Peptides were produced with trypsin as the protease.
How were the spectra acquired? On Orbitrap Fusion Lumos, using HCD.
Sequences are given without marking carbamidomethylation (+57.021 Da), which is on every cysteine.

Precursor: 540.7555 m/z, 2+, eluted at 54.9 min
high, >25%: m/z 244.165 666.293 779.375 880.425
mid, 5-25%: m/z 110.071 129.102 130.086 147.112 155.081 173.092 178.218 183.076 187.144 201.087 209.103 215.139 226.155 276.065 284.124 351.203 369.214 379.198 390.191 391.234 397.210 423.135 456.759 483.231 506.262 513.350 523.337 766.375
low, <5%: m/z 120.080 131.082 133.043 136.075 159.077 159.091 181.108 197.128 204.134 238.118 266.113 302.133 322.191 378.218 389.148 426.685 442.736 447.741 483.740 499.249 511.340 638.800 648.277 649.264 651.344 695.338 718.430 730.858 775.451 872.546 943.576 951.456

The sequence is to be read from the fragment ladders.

Since the precursor at m/z 540.7555 has charge 2+, its neutral mass is 1079.496 Da.

The y ladder begins at 19.018 (water plus a proton) and is read from the C-terminus:
y1 147.112: +128.094 = K
y2 244.165: +97.053 = P
y3 391.234: +147.069 = F
y4 506.262: +115.028 = D
y5 666.293: +160.031 = C(+57.02)
y6 779.375: +113.082 = L/I
y7 880.425: +101.050 = T
y8 951.456: +71.031 = A
Delta mass, final y ion to intact peptide (MH+): 129.05 = E

b ladder (N-terminus first), start = proton (1.007):
b2 201.087: +200.080 = a gap (could be A + E, in either order)
b3 302.133: +101.046 = T

The peptide matched here is EATLCDFPK; its mass is calculated as 1079.496 Da. The masses do not tell L from I, so that choice is not read from the ladders.

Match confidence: confident
Marked peaks: 120.080 -> Imm-F; 129.102 -> y1-18; 130.086 -> y1-17; 133.043 -> Imm-C(cam); 147.112 -> y1; 173.092 -> a2; 183.076 -> b2-18; 187.144 -> internal TL-28; 197.128 -> internal TL-18; 201.087 -> b2; 215.139 -> internal TL; 226.155 -> y2-18; 244.165 -> y2; 276.065 -> internal CD; 284.124 -> b3-18; 302.133 -> b3; 389.148 -> internal LCD; 390.191 -> y6^2+; 391.234 -> y3; 397.210 -> b4-18; 423.135 -> internal CDF; 506.262 -> y4; 648.277 -> y5-18; 649.264 -> y5-17; 666.293 -> y5; 779.375 -> y6; 880.425 -> y7; 951.456 -> y8